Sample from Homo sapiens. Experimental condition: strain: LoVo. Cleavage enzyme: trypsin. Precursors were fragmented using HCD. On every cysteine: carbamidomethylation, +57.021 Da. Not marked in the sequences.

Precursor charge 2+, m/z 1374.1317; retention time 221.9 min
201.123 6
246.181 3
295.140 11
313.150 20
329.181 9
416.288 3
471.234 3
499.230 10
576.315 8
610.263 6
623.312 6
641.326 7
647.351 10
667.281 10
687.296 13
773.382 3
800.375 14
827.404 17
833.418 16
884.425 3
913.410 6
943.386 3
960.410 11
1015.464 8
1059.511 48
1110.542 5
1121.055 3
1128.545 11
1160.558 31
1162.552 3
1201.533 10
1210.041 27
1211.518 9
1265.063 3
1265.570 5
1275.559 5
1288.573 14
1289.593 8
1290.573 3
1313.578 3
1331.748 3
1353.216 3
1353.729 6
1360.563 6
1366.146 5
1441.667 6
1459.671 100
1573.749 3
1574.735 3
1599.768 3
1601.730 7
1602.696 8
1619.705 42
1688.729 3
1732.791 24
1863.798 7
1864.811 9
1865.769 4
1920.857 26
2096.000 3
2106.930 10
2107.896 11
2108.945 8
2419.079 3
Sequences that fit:
1. SLQPSQWGMLCPSDTPEGEACGLVK, 0.99
Precursor mass error: +3.2 ppm | Intensity explained: 75% | Bond coverage: 15 of 24 | Measured neutral mass: 2746.249 Da
Marked peaks: b(2) at 201.123; y(2) at 246.181; int. QPS-H2O at 295.140; int. QPS at 313.150; b(3) at 329.181; y(4) at 416.288; int. PSQW at 499.230; y(5) at 576.315; b(6)-H2O at 623.312; b(6) at 641.326; y(6) at 647.351; int. PSQWGM at 687.296; b(7) at 827.404; y(8) at 833.418; b(8) at 884.425; b(9) at 1015.464; y(10) at 1059.511; b(10)-H2O at 1110.542; b(10) at 1128.545; y(11) at 1160.558; y(22)-NH3++ at 1201.533; y(22)++ at 1210.041; y(23)-H2O++ at 1265.063; y(23)-NH3++ at 1265.570; b(11) at 1288.573; y(14)-H2O at 1441.667; y(14) at 1459.671; y(15)-NH3 at 1602.696; y(15) at 1619.705; b(15) at 1688.729; y(16) at 1732.791; y(18) at 1920.857; y(19) at 2106.930; y(22) at 2419.079